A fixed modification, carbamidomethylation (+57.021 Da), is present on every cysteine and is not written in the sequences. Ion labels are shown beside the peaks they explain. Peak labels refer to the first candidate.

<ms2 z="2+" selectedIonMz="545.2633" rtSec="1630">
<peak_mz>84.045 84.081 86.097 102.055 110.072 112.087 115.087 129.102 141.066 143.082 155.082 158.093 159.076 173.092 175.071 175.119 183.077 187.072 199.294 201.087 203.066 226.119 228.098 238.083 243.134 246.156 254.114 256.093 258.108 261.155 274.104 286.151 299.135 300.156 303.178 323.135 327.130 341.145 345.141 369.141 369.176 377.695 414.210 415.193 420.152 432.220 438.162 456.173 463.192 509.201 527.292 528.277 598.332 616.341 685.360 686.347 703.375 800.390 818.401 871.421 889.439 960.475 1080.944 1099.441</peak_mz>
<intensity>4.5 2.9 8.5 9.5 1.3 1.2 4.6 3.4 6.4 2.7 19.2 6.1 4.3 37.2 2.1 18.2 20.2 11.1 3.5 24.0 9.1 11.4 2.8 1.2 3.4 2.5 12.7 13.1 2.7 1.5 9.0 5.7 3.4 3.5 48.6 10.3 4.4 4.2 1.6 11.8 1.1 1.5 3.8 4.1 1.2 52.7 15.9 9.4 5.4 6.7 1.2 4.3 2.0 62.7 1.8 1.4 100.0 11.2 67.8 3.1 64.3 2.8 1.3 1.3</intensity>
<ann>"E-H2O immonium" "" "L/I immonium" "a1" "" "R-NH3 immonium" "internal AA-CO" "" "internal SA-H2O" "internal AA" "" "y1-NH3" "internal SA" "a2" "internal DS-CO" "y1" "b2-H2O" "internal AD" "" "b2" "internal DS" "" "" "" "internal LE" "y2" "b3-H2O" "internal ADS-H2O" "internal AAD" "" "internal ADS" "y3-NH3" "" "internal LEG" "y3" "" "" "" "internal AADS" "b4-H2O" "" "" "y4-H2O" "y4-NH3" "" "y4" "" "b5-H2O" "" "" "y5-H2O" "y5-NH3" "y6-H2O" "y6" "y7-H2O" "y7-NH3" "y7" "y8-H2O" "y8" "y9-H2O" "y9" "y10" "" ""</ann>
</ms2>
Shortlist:
* EAADSALEGAR (almost certain)
PTMs: none; Molecular formula: C43H72N14O19; Monoisotopic mass: 1088.5098 Da; Error: +2.0 ppm; Intensity explained: 87%; Bonds covered: 9 of 10; Neutral mass: 1088.512 Da; Residues whose order the peaks leave open: A6-L7

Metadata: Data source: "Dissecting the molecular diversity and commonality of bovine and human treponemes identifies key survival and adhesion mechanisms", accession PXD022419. The sample: organism: Treponema phagedenis; material: cell pellet. Enzyme used for proteolysis: trypsin. Instrument for these spectra: Q Exactive.